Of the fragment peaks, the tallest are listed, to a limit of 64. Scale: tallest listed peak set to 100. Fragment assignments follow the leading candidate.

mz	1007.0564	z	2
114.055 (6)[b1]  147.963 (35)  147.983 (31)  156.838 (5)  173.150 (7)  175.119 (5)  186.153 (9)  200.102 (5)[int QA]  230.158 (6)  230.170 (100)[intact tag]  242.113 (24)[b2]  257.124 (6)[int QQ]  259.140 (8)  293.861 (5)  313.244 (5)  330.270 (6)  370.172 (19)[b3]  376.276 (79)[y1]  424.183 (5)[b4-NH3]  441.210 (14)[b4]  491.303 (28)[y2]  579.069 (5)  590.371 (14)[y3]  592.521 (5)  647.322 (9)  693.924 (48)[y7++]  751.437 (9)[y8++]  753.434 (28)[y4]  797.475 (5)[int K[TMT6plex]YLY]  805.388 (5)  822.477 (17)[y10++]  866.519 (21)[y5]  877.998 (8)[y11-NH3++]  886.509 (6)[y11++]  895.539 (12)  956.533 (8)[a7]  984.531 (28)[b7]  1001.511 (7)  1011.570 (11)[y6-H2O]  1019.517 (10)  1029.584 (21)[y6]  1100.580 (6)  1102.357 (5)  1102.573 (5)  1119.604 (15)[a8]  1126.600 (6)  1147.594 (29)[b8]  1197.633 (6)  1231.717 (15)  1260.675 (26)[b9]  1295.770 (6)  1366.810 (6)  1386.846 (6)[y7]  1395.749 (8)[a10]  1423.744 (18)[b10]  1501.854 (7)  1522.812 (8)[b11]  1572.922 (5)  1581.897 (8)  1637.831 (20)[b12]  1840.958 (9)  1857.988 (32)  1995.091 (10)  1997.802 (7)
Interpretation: [Acetyl]-AQQAADK[TMT6plex]YLYVDK[TMT6plex]
Confidence in the match: almost certain, 99%
Modifications: acetylation on the N-terminus, a TMT 6/10/11-plex tag on K7 and a TMT 6/10/11-plex tag on K13 | Chemical formula: C86[13C]8H147N19[15N]2O27 | Explained intensity: 67% | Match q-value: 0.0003 | Precursor neutral mass: 2012.098 Da

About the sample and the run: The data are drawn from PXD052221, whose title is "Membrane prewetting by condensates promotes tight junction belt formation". The sample derives from Canis lupus familiaris. Recorded for this sample: strain: MDCK-II. Peptides were produced with trypsin as the protease. MS used: Orbitrap Fusion Lumos.